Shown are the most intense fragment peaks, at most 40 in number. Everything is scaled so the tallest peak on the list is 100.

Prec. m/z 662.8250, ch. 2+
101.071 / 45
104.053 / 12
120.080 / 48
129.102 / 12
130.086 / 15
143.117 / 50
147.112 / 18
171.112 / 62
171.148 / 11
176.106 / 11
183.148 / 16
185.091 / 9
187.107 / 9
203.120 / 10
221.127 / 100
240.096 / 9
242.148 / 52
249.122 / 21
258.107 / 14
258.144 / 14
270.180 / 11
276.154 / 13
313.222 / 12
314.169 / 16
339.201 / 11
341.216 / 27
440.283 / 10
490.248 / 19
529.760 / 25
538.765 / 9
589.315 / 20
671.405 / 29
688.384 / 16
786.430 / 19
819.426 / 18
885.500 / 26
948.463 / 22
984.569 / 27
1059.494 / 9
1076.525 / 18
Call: TFQEMVVDVEK (99%)
PTMs: none; Molecular formula: C58H93N13O20S; Bonds covered: 8 of 10; Measured neutral mass: 1323.635 Da; Residues whose order the peaks leave open: T1-F2, D8-V9
Peaks accounted for: Q immonium (101.071) | M immonium (104.053) | F immonium (120.080) | y1-H2O (129.102) | y1-NH3 (130.086) | y1 (147.112) | a2 (221.127) | int(QE-H2O) (240.096) | b2 (249.122) | int(QE) (258.107) | y2-H2O (258.144) | y2 (276.154) | int(VVD) (314.169) | y4 (490.248) | y9-H2O^2 (529.760) | y9^2 (538.765) | y5 (589.315) | y6 (688.384) | y7 (819.426) | y8 (948.463) | y9-NH3 (1059.494) | y9 (1076.525)

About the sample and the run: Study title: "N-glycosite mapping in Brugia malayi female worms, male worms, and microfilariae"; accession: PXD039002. The material is from Brugia malayi. Sample conditions: material: whole worms; time: adult female; treatment: PNGase F deglycosylation in 18O water; extract: total tryptic peptides (no enrichment). Proteins were cut into peptides with trypsin. Tandem mass spectra were obtained on Q Exactive by means of HCD fragmentation.